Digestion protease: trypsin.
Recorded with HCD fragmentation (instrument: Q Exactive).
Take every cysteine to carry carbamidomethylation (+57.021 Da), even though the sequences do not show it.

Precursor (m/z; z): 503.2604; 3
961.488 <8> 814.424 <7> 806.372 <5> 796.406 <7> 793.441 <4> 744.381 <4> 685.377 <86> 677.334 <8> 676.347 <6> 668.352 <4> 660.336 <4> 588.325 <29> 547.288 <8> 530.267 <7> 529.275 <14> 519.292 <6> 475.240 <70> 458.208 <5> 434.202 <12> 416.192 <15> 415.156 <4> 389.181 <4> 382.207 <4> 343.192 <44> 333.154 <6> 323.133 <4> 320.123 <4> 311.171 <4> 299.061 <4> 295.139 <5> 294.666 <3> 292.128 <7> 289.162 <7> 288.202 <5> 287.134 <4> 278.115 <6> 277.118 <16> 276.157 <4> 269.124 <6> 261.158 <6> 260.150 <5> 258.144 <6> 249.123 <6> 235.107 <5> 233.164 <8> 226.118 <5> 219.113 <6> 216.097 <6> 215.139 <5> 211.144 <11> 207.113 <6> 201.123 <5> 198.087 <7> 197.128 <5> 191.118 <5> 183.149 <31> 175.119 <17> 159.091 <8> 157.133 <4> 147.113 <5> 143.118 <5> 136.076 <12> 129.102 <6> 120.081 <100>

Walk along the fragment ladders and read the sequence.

At charge 3+, a precursor m/z of 503.2604 gives a neutral mass of 1506.759 Da.

y ladder (C-terminus first), start = water + proton (19.018):
y1 175.119: +156.101 = R
y2 289.162: +114.043 = N
y3 475.240: +186.078 = W
y4 588.325: +113.085 = L/I
y5 685.377: +97.052 = P
y6 814.424: +129.047 = E
y7 961.488: +147.064 = F
MH+ - last y ion: 546.28 = an unread stretch

Reading the b ions from the N-terminus, with a proton (1.007) as the start:
b2 219.113: +218.106 = possibly A + F
b3 333.154: +114.041 = N
b4 434.202: +101.048 = T
b5 547.288: +113.086 = L/I

Reading, N- to C-terminus: [gap 218.106]NTLFEPLWNR (unresolved stretches are given as masses). L is written for L/I.

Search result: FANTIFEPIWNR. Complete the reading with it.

Gap 218.106 -> FA (218.106)
Calculated mass 1506.762 Da; observed 1506.759 Da.

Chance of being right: 99%
Peaks accounted for: 175.119 (y1+) | 289.162 (y2+) | 475.240 (y3+) | 588.325 (y4+) | 294.666 (y4++) | 685.377 (y5+) | 343.192 (y5++) | 814.424 (y6+) | 961.488 (y7+) | 219.113 (b2+) | 333.154 (b3+) | 434.202 (b4+) | 547.288 (b5+) | 668.352 (y5-NH3+) | 796.406 (y6-H2O+) | 416.192 (b4-H2O+) | 529.275 (b5-H2O+) | 676.347 (b6-H2O+) | 677.334 (b6-NH3+) | 806.372 (b7-NH3+) | 191.118 (a2+) | 519.292 (a5+) | 183.149 (PI-CO internal) | 197.128 (TI-H2O internal) | 198.087 (NT-H2O internal) | 211.144 (PI internal) | 215.139 (TI internal) | 216.097 (NT internal) | 233.164 (IF-CO internal) | 249.123 (FE-CO internal) | 261.158 (IF internal) | 269.124 (ANT-H2O internal) | 277.118 (FE internal) | 287.134 (ANT internal) | 120.081 (immonium F) | 159.091 (immonium W)